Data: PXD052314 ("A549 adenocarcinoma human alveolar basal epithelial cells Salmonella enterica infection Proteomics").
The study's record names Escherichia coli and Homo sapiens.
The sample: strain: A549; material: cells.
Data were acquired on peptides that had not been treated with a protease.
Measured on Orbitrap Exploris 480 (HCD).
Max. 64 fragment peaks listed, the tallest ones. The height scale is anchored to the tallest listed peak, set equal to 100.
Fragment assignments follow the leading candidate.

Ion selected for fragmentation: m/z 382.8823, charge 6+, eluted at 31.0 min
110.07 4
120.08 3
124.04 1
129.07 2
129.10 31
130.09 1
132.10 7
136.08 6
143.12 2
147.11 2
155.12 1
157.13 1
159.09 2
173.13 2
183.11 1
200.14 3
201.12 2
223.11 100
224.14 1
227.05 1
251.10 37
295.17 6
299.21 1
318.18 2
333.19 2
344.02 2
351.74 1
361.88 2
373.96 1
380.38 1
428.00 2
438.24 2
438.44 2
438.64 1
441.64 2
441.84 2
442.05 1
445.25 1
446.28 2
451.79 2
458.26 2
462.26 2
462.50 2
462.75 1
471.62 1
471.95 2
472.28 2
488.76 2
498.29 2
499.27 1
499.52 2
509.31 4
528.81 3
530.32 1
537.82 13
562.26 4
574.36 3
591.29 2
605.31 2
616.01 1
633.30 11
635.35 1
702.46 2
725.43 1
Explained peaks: 129.10 y1-H2O | 200.14 b2 | 574.36 y4 | 446.28 y3 | 159.09 W immonium | 451.79 y7++ | 147.11 y1 | 702.46 y5 | 333.19 y2 | 130.09 y1-NH3 | 299.21 b3 | 183.11 b2-NH3 | 351.74 y5++
Peptide call: AKVMQKDSEKNMSIKKLWK - strong
Elemental formula: C101H174N28O28S2; Theoretical neutral mass: 2291.2494 Da; Precursor error: +0.3 ppm; Neutral mass: 2291.250 Da; Order not fixed by the main ion series: A1-K2, M4-M12, S13-I14